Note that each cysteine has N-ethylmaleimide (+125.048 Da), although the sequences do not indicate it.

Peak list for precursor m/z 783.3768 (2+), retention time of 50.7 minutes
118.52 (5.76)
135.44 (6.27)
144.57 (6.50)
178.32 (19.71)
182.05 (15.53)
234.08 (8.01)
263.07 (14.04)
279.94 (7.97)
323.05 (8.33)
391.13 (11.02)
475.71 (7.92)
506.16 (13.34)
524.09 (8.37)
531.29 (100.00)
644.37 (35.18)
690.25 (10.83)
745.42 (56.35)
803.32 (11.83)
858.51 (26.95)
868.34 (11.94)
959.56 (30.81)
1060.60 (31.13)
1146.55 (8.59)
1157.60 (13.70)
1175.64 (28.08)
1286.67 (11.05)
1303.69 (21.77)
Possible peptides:
  DM[+15.9949]QDTTITLPSATR - very high
Mods: oxidation on M2
Elemental formula: C63H108N18O26S
Backbone bonds with an ion: 8 of 13
Neutral mass: 1564.739 Da
Order taken from the database: D1-M2, P10-R14
Explained peaks:
ion	m/z
b(2)+	263.07
b(3)+	391.13
b(4)+	506.16
y(5)+	531.29
y(6)+	644.37
b(6)-H2O+	690.25
y(7)+	745.42
b(7)-H2O+	803.32
y(8)+	858.51
y(9)+	959.56
y(10)+	1060.60
y(11)-H2O+	1157.60
y(11)+	1175.64
y(12)-NH3+	1286.67
y(12)+	1303.69

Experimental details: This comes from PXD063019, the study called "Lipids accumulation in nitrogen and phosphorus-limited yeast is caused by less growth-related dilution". The study covers Yarrowia lipolytica and Rhodotorula toruloides. Recorded for this sample: strain: IFO0880; material: cells; method: label-free data-dependent acquisition, Orbitrap Fusion Lumos. The proteins underwent trypsin digestion. Fragmentation used: HCD.